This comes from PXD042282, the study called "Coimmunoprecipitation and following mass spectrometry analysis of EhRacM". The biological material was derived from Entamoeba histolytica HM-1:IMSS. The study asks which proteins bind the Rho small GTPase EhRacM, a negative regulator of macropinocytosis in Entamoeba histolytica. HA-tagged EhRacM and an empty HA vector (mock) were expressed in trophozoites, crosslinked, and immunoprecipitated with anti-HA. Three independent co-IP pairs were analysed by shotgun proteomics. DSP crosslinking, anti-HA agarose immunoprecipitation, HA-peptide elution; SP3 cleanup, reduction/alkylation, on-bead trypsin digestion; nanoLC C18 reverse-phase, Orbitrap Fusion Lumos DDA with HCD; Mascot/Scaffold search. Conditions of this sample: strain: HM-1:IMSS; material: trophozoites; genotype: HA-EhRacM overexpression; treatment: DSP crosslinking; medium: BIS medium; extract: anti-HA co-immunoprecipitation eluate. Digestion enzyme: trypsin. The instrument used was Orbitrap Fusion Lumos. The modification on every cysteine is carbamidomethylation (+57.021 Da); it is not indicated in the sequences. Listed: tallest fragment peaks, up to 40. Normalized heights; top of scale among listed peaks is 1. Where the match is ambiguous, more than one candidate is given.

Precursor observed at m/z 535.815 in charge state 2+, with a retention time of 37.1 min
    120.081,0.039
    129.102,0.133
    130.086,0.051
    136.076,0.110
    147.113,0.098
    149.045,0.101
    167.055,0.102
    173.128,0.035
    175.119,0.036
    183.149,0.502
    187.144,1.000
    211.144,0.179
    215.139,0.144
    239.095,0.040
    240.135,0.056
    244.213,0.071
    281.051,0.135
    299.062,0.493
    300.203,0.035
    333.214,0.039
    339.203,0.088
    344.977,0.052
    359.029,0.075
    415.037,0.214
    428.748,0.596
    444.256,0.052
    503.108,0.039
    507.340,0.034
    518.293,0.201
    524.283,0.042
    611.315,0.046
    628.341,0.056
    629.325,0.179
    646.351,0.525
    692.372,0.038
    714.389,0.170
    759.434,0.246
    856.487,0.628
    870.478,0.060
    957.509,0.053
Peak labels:
mz,ion
129.10,y1-H2O
130.09,y1-NH3
147.11,y1
183.15,internal-IP-CO
187.14,a2
211.14,internal-IP
215.14,b2
333.21,y3
339.20,internal-PIQ
428.75,y8^2
518.29,y5
524.28,internal-PIQGQ
611.32,internal-PIQGQS
628.34,y6-H2O
629.33,y6-NH3
646.35,y6
759.43,y7
856.49,y8
What it could be:
1. TIPIQGQSVK (99%)
PTMs: none; Chemical formula: C47H83N13O15; Bonds covered: 6 of 9; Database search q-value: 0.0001; Neutral mass: 1069.615 Da; Stretches of unproven order: T1-I2, G6-Q7, S8-V9